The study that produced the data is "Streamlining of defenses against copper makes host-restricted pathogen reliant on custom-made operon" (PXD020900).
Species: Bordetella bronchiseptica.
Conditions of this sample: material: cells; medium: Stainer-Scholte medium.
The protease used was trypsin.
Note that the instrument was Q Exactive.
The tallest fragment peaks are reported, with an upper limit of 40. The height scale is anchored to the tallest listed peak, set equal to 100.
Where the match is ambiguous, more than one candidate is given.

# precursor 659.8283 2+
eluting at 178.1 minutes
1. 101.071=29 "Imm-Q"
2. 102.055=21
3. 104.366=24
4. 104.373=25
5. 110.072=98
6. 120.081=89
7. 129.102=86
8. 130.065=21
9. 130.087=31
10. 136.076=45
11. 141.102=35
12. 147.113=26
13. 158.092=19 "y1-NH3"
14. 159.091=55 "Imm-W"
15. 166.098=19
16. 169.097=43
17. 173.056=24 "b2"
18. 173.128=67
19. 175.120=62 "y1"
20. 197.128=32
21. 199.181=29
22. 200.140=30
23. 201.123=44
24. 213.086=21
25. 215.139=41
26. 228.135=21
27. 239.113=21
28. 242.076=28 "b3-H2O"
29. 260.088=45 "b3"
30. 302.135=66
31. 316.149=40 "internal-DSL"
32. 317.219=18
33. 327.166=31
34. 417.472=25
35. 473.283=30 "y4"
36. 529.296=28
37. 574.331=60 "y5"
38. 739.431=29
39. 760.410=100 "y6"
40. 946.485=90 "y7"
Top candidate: GDSLWWTVQAR
Est. probability: 99%
Mods: none; Chemical formula: C60H87N17O17; Calculated mass: 1317.6466 Da; Precursor mass error: -3.4 ppm; Bond coverage: 7 of 10; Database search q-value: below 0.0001; Protein's organism: Bordetella bronchiseptica; Precursor neutral mass: 1317.642 Da; Order not shown by the fragments: G1-D2, V8-A10